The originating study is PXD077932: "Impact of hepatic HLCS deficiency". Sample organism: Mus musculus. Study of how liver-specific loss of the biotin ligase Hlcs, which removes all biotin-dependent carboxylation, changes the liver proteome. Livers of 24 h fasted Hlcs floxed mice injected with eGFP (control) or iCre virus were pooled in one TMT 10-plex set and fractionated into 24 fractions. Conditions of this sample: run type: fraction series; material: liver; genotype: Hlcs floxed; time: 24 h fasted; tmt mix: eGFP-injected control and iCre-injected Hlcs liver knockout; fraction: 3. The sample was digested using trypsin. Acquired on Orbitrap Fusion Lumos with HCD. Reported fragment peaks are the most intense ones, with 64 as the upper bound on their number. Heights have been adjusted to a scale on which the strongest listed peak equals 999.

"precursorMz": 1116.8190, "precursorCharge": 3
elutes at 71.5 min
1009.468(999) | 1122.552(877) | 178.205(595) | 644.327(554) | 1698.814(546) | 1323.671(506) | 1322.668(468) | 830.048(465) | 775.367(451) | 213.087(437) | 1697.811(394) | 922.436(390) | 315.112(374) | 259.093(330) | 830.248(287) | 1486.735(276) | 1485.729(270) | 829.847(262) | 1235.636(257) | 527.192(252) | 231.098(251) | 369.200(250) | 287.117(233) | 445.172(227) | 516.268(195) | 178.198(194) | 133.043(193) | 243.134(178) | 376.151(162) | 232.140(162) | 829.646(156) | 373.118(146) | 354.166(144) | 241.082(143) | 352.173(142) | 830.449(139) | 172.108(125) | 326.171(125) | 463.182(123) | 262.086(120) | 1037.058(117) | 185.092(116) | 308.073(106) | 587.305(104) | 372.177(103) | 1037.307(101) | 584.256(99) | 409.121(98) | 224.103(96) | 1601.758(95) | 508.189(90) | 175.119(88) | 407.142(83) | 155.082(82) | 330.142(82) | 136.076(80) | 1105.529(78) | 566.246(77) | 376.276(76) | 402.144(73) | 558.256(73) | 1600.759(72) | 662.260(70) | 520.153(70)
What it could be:
- EELETC(+57.02)M(+15.99)VNQSPGC(+57.02)PDYSILSFMGAFHGR	favoured, 80%
- EELETC(+57.02)MVNQSP(+15.99)GC(+57.02)PDYSILSFMGAFHGR	outside chance, 15%
Protein match: 4-aminobutyrate aminotransferase, mitochondrial (Abat, P61922) | Protein positions: 192-220 | Observed mass: 3347.435 Da
Assigned peaks under the best match:
m/z 175.119: y1
m/z 232.140: y2
m/z 369.200: y3
m/z 516.268: y4
m/z 587.305: y5
m/z 644.327: y6
m/z 775.367: y7
m/z 922.436: y8
m/z 1009.468: y9
m/z 1122.552: y10
m/z 1235.636: y11
m/z 1322.668: y12
m/z 1485.729: y13
m/z 1600.759: y14
m/z 1697.811: y15
m/z 259.093: b2
m/z 372.177: b3
m/z 352.173: y3-NH3
m/z 1105.529: y10-NH3
m/z 241.082: b2-H2O
m/z 354.166: b3-H2O
m/z 584.256: b5-H2O
m/z 231.098: a2
m/z 155.082: internal PG
m/z 185.092: internal SP
m/z 213.087: internal PD
m/z 243.134: internal EL
m/z 262.086: internal TC(+57.02)
m/z 308.073: internal C(+57.02)M(+15.99)
m/z 315.112: internal PGC(+57.02)
m/z 330.142: internal NQS
m/z 373.118: internal C(+57.02)PD
m/z 376.151: internal PDY
m/z 402.144: internal SPGC(+57.02)
m/z 407.142: internal C(+57.02)M(+15.99)V
m/z 409.121: internal TC(+57.02)M(+15.99)
m/z 463.182: internal PDYS
m/z 508.189: internal TC(+57.02)M(+15.99)V
m/z 527.192: internal PGC(+57.02)PD
m/z 133.043: C(cam) immonium
m/z 136.076: Y immonium
m/z 1323.671: y12 isotope
m/z 1486.735: y13 isotope
m/z 1601.758: y14 isotope
m/z 1698.814: y15 isotope